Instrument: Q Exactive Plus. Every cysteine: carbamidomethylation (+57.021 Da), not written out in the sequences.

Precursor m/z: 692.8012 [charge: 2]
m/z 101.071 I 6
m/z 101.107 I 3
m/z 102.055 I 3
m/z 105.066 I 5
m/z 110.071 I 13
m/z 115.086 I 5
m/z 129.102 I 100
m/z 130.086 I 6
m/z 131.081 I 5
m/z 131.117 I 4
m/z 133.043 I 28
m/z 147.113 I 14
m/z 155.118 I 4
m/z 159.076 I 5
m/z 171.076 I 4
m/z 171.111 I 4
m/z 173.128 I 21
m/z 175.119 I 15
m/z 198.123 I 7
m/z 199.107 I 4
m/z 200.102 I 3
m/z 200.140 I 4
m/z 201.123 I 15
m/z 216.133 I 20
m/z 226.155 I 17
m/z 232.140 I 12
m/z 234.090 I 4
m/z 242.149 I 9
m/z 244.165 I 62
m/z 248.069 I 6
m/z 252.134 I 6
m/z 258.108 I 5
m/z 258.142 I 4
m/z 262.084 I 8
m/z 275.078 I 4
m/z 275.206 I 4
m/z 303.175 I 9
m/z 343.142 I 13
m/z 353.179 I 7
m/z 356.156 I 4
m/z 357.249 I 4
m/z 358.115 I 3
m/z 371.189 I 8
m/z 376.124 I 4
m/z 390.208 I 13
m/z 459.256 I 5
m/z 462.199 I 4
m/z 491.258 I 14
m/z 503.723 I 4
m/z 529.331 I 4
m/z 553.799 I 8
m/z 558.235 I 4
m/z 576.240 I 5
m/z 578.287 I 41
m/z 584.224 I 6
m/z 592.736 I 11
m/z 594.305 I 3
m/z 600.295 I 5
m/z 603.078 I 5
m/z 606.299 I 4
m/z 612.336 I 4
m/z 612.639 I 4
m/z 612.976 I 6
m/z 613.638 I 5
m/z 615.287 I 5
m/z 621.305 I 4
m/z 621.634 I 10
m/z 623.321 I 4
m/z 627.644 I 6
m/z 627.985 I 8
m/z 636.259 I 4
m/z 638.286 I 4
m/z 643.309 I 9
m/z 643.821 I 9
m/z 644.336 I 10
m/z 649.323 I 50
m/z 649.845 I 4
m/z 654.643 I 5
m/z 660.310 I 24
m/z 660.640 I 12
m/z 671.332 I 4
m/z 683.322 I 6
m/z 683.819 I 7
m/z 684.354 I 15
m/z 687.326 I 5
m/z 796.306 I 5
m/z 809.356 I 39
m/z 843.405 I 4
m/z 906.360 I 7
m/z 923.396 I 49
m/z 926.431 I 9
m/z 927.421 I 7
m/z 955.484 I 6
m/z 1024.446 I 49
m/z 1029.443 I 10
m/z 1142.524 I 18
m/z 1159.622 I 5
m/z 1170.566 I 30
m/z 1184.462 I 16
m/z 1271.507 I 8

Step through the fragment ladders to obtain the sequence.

A neutral mass of 1383.588 Da follows from the precursor at m/z 692.8012 with charge 2+.

y ions, from the C-terminus, starting at water plus a proton (19.018):
y1 175.119: +156.101 = R
y2 232.140: +57.021 = G
y3 303.175: +71.035 = A
y4 390.208: +87.033 = S
y5 491.258: +101.050 = T
y6 578.287: +87.029 = S
y7 649.323: +71.036 = A
y8 809.356: +160.033 = C(+57.02)
y9 923.396: +114.040 = N
y10 1024.446: +101.050 = T
y11 1184.462: +160.016 = C(+57.02)
y12 1271.507: +87.045 = S
The gap from the last y ion to the whole peptide (MH+) is 113.09, which corresponds to L/I

Reading the b ions from the N-terminus, with a proton (1.007) as the start:
b2 201.123: +200.116 = a gap that could be L/I + S, or T + V
b4 462.199: +261.076 = a gap that could be C(+57.02) + T, or M(+15.99) + N
b5 576.240: +114.041 = N

Spectrum assigned to LSCTNCASTSAGR (calc. 1383.587 Da). Note that the steps do not separate L from I.

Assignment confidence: 0.99
Matched peaks: 175.119 y1 +R, 232.140 y2 +G, 303.175 y3 +A, 390.208 y4 +S, 491.258 y5 +T, 578.287 y6 +S, 649.323 y7 +A, 809.356 y8 +C, 923.396 y9 +N, 1024.446 y10 +T, 1184.462 y11 +C, 592.736 y11²⁺, 1271.507 y12 +S, 636.259 y12²⁺, 201.123 b2 +LS, 462.199 b4 +CT, 576.240 b5 +N, 906.360 y9-NH3, 503.723 y10-H2O²⁺, 584.224 y11-NH3²⁺, 343.142 b3-H2O, 558.235 b5-H2O, 173.128 a2, 358.115 internal CTN-H2O, 376.124 internal CTN, 133.043 immonium C(cam)